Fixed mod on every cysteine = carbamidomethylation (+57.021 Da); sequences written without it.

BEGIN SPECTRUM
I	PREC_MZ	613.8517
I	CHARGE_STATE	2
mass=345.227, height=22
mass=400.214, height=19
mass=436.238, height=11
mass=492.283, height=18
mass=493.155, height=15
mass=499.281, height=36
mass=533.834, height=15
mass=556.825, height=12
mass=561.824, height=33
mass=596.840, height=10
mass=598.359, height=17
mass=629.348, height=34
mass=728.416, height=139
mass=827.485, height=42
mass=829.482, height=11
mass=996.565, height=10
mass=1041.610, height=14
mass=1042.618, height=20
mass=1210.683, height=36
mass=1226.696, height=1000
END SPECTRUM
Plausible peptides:
  NAK(+86.04)VVHFLGR - 90%
Modified residues: hydroxyisobutyrylation on K3 | Elemental formula: C56H91N17O14 | Calculated monoisotopic mass: 1225.6931 Da | Mass error: -3.5 ppm | Intensity explained: 89% | Cleavages seen: 7 of 9 | Source protein: Glycogenin-1 (Gyg1, Q9R062)
Assigned peaks: [(1226.696, "precursor+"), (728.416, "y6+"), (827.485, "y7+"), (499.281, "b4+"), (629.348, "y5+"), (345.227, "y3+"), (400.214, "b3+"), (492.283, "y4+"), (598.359, "b5+"), (1041.610, "y8+"), (556.825, "y9++")]

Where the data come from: Species sampled: Mus musculus. Sample details: material: kidney. The digesting enzyme was trypsin. Acquired on timsTOF Pro. Fragment m/z values are singly charged equivalents where a charge could be assigned, and as recorded otherwise.